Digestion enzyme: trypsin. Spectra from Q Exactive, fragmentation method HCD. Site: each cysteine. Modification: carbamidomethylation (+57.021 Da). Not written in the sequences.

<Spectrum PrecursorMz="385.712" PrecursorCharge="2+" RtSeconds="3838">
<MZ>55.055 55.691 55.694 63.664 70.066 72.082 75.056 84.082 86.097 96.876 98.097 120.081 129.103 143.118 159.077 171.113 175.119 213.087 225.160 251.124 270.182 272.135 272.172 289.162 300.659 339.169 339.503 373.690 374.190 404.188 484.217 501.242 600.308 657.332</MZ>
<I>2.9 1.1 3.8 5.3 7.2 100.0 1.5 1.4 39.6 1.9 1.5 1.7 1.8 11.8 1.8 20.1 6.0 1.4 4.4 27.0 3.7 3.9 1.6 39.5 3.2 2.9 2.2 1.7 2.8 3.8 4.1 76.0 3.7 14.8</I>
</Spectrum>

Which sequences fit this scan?
LGVPDNR
How sure: very strong

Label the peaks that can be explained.
72.082: V immonium
501.242: y4
86.097: L/I immonium
289.162: y2
251.124: y4(2+)
171.113: b2
657.332: y6
143.118: a2
70.066: P immonium
175.119: y1
484.217: y4-NH3
272.135: y2-NH3
404.188: y3
270.182: b3
600.308: y5
300.659: y5(2+)
213.087: PD internal

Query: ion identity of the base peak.
The ion V immonium gives the peak at m/z 72.082; it corresponds to the immonium ion of valine.

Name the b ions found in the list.
b2 and b3.

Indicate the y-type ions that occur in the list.
y1, y2, y3, y4, y5 and y6.